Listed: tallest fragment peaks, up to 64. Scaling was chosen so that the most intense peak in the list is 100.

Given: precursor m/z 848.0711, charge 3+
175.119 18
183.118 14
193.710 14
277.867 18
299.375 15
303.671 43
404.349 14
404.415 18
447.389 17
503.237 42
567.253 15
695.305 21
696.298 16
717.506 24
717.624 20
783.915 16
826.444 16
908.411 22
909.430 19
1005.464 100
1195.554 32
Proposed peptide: ALTDLFHSYFPSGTPGGVQYNDR [0.60]
Measured neutral mass: 2541.191 Da
Fragment annotation:
ion	m/z
y9	1005.464
y9²⁺	503.237
b10	1195.554
y8	908.411
y5	695.305
y1	175.119
y4	567.253

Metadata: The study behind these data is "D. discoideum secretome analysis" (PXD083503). Biological source: Dictyostelium discoideum. Conditions of this sample: material: culture supernatant (secretome); treatment: starvation; time: 6 h; medium: phosphate buffer-sorbitol with 100 µM CaCl2. Protease: trypsin. MS/MS acquired on Q Exactive.